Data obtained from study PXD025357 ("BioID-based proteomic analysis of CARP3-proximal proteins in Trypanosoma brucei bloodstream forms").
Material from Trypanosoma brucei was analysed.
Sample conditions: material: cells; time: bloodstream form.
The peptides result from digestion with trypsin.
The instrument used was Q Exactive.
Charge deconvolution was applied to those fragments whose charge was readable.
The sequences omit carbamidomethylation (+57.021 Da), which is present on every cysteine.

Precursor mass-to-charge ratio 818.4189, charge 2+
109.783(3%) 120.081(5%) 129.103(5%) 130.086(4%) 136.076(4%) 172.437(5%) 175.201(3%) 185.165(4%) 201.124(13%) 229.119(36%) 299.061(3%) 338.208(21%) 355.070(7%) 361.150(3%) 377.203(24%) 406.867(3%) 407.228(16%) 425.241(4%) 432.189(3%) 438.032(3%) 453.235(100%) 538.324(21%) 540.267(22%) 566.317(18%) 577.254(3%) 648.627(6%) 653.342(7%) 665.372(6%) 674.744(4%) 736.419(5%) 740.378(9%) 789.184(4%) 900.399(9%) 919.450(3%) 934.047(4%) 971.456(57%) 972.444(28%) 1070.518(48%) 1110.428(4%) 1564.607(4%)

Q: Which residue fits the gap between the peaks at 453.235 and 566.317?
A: Observed difference: 113.082. Matching residue: leucine or isoleucine (L/I). Residue mass: 113.084.

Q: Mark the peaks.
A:
ion	m/z
y(3)+	377.203
y(4)+	540.267
y(5)+	653.342
y(6)+	740.378
y(7)+	900.399
y(8)+	971.456
y(9)+	1070.518
b(3)+	338.208
b(4)+	453.235
b(5)+	566.317
b(7)+	736.419
y(1)-H2O+	129.103
y(1)-NH3+	130.086
a(4)+	425.241
a(5)+	538.324
internal SL	201.124
internal LD	229.119
internal ACSL	432.189
imm(Y)	136.076

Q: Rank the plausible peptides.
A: (pyro)-QLLDIVACSLYTEK [high]

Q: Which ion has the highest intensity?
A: The ion b(4)+ gives the peak at m/z 453.235; it corresponds to the first 4 residues (QLLD), charge 1+.

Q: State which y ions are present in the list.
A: y3, y4, y5, y6, y7, y8 and y9.

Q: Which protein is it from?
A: Heat shock protein, mitochondrial, putative (Tb11.02.0250, Q386P5), residues 125 to 138.

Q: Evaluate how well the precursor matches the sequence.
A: Taking 818.4186 as the calculated m/z, the error equals +0.4 ppm.